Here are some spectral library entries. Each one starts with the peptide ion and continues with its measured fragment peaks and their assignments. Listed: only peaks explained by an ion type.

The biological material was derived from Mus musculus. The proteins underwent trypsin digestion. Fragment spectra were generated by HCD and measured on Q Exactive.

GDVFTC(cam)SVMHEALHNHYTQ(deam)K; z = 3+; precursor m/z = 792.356
> 173.055   2217 "b2"
> 219.148   2510 "internal-VF-CO"
> 221.127   1759 "internal-FT-CO"
> 244.128   2064 "a3"
> 247.142   1023 "internal-VF"
> 249.123   2203 "internal-FT"
> 258.144   2671 "y2-H2O"
> 262.085   1027 "internal-TC(cam)"
> 269.105   1093 "internal-MH"
> 272.123   10000 "b3"
> 377.200   2795 "y3"
> 391.195   1254 "a4"
> 419.191   1061 "b4"
> 540.264   1965 "y4"
> 677.326   1918 "y5"
> 689.827   2598 "y11^2"
> 755.351   2678 "y12^2"
> 848.406   2844 "y14^2"
> 911.400   1088 "y7-NH3"
> 919.906   1202 "y15-NH3^2"
> 928.421   5796 "y7"
> 969.930   1323 "y16-H2O^2"
> 970.426   2407 "y16-NH3^2"
> 978.941   4558 "y16^2"
> 1041.507   1582 "y8"
> 1043.963   1207 "y17-NH3^2"
> 1052.470   2605 "y17^2"
> 1052.971   3684 "y17^2 iso1"
> 1095.525   2551 "y9-NH3"
> 1112.547   2443 "y9"
> 1241.591   2993 "y10"
> 1378.648   2637 "y11"
> 1509.687   1608 "y12"
Probability: 90%

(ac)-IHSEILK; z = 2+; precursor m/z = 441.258
> 84.045   977 "E-H2O immonium"
> 84.081   3894 "K-NH3 immonium"
> 86.097   10000 "L/I immonium"
> 102.055   938 "E immonium"
> 110.071   2656 "H immonium"
> 128.107   2964 "a1"
> 129.102   3728 "y1-H2O"
> 130.086   2966 "y1-NH3"
> 147.112   3613 "y1"
> 260.196   1320 "y2"
> 275.149   1193 "b2-H2O"
> 293.160   561 "b2"
> 330.166   1307 "internal-SEI"
> 363.710   1688 "y6^2"
> 373.279   513 "y3"
> 467.223   651 "internal-HSEI"
> 491.224   925 "b4-H2O"
> 509.233   706 "b4"
> 589.354   1826 "y5"
> 604.306   791 "b5-H2O"
> 726.409   456 "y6"
Probability: 90%